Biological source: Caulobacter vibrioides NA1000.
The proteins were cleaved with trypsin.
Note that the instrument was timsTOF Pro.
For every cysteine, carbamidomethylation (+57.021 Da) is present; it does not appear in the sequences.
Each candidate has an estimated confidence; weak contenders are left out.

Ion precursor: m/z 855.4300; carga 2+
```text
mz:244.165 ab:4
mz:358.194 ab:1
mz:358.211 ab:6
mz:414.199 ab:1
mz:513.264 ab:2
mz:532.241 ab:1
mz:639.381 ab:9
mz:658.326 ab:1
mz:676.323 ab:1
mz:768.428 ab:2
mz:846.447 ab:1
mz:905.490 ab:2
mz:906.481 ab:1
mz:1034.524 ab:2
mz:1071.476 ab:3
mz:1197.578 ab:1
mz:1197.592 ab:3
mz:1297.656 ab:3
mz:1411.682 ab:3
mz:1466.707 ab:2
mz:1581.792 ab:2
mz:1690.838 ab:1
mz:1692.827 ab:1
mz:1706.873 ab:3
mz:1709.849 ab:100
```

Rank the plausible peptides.
GAGLDVYEHEPAINPK
How sure: near certain, 99%

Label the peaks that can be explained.
244.165: y2 | 358.211: y3 | 639.381: y6 | 768.428: y7 | 905.490: y8 | 1034.524: y9 | 1197.592: y10 | 1411.682: y12 | 1581.792: y14 | 414.199: b5 | 513.264: b6 | 676.323: b7 | 1071.476: b10 | 1466.707: b14 | 658.326: b7-H2O | 1709.849: precursor

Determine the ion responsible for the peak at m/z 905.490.
The ion y8 gives the peak at m/z 905.490; it corresponds to the last 8 residues (HEPAINPK), charge 1+.

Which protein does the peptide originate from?
Gluconate 2-dehydrogenase/glyoxylate reductase/hydroxypyruvate reductase (CCNA_03838, A0A0H3CE75), residues 263 to 278.